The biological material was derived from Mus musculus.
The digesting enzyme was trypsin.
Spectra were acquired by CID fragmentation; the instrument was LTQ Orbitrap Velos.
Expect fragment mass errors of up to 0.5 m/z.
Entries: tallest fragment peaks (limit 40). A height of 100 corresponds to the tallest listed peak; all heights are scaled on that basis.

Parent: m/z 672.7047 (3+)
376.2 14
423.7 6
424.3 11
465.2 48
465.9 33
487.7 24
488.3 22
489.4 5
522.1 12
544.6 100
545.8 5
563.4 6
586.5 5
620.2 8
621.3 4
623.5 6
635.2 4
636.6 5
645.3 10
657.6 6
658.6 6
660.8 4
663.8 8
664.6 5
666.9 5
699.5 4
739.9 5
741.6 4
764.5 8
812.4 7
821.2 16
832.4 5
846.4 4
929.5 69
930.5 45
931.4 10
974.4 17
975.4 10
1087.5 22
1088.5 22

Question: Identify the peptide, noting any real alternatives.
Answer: {"[TMT6plex]-GYLGPEQLPDC[Nethylmaleimide]LK[TMT6plex]": "99%"}

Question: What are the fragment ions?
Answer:
- y1, 376.2
- y4, 832.4
- y5, 929.5
- y5²⁺, 465.2
- y6²⁺, 522.1
- b3, 563.4
- b4, 620.2
- b6, 846.4
- b6²⁺, 423.7
- b7, 974.4
- b7²⁺, 487.7
- b8, 1087.5
- b8²⁺, 544.6
- b11²⁺, 764.5
- b12²⁺, 821.2
- prec-H2O³⁺, 666.9
- y5 M+1, 930.5
- b7 M+1, 975.4

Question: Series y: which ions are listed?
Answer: y1, y4, y5 and y6.